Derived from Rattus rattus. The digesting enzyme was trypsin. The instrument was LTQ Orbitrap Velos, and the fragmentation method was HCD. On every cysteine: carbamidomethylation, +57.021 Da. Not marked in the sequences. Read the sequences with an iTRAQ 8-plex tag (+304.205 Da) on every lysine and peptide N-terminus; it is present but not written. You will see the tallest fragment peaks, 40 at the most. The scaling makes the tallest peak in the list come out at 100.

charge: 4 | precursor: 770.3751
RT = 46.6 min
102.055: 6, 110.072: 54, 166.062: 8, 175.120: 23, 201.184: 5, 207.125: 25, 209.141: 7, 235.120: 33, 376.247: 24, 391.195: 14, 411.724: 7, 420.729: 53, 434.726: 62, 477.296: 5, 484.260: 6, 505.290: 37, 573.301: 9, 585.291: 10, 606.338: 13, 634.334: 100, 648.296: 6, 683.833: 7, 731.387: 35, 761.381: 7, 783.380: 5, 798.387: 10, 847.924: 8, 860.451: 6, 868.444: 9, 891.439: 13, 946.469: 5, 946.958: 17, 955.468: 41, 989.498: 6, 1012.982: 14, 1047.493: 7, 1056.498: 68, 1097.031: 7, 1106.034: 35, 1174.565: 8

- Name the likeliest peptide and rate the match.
  AEEPHVSDQSVFSSEREVLQESER (almost certain)

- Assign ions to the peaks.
  b3 at 634.334; y18^2 at 1056.498; b5^2 at 434.726; immonium H at 110.072; y16^2 at 955.468; b2 at 505.290; y19^2 at 1106.034; b4 at 731.387; PH internal at 235.120; PH-28 internal at 207.125; b1 at 376.247; y1 at 175.120; y16-17^2 at 946.958; y17^2 at 1012.982; y3 at 391.195; a3 at 606.338; y15^2 at 891.439; y13^2 at 798.387; b8^2 at 585.291; b5 at 868.444; y9^2 at 573.301; y14^2 at 847.924; y20^2 at 1174.565; y18-18^2 at 1047.493; y6 at 761.381; b10-18^2 at 683.833; y19-18^2 at 1097.031; b6^2 at 484.260; immonium E at 102.055; y5 at 648.296; y8 at 989.498; y7 at 860.451; a2 at 477.296; y20^3 at 783.380; y16-18^2 at 946.469

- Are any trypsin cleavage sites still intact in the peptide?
  1 altogether: after R16.

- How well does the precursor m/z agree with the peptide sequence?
  The error is -4.3 ppm, given a calculated m/z of 770.3784.

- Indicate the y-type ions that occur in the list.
  y1, y3, y5, y6, y7, y8, y9, y13, y14, y15, y16, y17, y18, y19 and y20.

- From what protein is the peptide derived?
  Solute carrier family 25 member 3 (Tmpo, A0A8I6AFR4, Rattus norvegicus), residues 340 to 363.